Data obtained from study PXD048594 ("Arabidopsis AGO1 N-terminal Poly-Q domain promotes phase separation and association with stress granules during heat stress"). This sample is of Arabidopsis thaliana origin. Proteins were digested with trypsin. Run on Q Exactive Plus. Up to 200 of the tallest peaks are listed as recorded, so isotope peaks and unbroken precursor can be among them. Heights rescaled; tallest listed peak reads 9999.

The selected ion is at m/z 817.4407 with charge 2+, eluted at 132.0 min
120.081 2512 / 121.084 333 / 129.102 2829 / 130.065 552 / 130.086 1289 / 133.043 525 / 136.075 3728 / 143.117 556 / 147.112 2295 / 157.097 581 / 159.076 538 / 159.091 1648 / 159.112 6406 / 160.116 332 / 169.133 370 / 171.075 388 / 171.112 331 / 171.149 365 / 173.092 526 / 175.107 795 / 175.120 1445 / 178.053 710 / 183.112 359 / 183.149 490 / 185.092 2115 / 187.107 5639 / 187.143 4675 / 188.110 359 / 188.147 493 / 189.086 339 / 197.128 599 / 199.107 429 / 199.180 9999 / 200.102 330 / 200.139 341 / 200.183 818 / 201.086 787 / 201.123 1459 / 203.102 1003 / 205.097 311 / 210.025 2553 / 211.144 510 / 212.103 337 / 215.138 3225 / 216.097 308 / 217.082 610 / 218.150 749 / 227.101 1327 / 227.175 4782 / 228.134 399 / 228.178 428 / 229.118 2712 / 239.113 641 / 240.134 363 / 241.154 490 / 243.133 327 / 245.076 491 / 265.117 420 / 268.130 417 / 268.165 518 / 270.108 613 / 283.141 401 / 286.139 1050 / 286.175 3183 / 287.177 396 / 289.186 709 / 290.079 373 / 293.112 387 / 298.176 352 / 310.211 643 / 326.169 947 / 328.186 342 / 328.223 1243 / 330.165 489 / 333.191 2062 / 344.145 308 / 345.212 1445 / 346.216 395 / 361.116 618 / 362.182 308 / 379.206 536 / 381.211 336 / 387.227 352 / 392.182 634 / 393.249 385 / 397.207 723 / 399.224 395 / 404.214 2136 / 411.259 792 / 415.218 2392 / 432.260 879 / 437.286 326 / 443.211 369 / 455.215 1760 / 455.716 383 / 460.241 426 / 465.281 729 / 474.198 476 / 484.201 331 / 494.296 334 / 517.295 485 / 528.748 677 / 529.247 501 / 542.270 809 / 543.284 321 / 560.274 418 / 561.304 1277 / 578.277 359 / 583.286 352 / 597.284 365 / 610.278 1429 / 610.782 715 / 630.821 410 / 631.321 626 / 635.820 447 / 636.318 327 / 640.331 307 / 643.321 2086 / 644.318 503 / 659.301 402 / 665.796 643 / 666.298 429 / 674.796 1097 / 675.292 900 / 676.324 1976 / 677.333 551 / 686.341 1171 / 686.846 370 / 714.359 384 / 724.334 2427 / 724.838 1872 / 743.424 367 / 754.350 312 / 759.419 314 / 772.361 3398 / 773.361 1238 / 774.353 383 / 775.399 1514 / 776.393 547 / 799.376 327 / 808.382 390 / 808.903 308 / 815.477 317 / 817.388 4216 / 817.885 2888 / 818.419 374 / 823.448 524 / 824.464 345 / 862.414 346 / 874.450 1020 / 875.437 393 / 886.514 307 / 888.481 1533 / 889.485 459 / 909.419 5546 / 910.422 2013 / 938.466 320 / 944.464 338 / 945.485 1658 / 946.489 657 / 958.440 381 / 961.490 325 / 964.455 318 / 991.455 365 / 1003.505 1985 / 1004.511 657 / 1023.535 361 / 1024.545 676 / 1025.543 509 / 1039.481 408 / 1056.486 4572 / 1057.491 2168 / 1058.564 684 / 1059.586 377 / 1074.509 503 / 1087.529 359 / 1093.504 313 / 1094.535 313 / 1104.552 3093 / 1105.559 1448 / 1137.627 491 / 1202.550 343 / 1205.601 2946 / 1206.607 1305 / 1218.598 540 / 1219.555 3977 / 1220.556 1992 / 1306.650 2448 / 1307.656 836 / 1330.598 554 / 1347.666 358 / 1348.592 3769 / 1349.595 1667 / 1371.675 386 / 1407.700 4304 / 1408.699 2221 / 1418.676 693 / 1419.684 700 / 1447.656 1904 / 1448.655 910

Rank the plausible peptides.
LITTTTDLVDEVWK (prob. 99%)

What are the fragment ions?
{"129.102": "y1-H2O", "130.086": "y1-NH3", "147.112": "y1", "159.091": "imm(W)", "199.180": "a2", "200.183": "a2 isotope", "227.175": "b2", "228.178": "b2 isotope", "310.211": "b3-H2O", "328.186": "internal DLV", "328.223": "b3", "330.165": "internal TDL", "333.191": "y2", "344.145": "internal VDE", "411.259": "b4-H2O", "432.260": "y3", "443.211": "internal DLVD", "561.304": "y4", "659.301": "y5-NH3", "676.324": "y5", "677.333": "y5 isotope", "775.399": "y6", "888.481": "y7", "889.485": "y7 isotope", "1003.505": "y8", "1004.511": "y8 isotope", "1087.529": "y9-NH3", "1104.552": "y9", "1105.559": "y9 isotope", "1205.601": "y10", "1206.607": "y10 isotope", "1306.650": "y11", "1307.656": "y11 isotope", "1407.700": "y12", "1408.699": "y12 isotope"}
Another precursor seems to contribute: SVVEYFHETYGFR (2+, m/z 817.39): y1 175.120, b2 187.107, b3 286.175, y3 379.206, b4 415.218, y4 542.270, b5 578.277, y5 643.321, y6 772.361, y7 909.419, b8 991.455, y8 1056.486, y9 1219.555, y10 1348.592, y11 1447.656